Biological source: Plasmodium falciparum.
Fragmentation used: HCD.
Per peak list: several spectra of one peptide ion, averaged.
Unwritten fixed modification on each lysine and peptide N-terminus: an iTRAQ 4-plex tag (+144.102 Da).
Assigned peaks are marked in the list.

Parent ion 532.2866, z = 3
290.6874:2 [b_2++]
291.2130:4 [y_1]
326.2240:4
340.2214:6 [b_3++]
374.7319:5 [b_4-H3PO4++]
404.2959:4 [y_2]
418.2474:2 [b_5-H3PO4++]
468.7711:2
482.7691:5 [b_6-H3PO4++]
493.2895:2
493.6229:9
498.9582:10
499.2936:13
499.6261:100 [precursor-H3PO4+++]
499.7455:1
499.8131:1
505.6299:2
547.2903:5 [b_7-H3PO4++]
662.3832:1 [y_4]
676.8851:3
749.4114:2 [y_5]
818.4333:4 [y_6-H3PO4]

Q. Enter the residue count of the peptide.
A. A total of 9 residues.

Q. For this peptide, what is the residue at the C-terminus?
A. Lysine [K].

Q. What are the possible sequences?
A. KYVS[Phospho]SEELK
Chance of being right: 98%
Could also be: nothing close

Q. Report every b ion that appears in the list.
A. b2 and b3.

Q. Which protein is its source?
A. Protein DOP1 homolog PFC0245c (PFC0245c, O97239), residues 3613 to 3621.

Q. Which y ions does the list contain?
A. y1, y2, y4 and y5.

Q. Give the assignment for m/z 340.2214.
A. Assignment for m/z 340.2214: b_3++, i.e. the first 3 residues (KYV), charge 2+.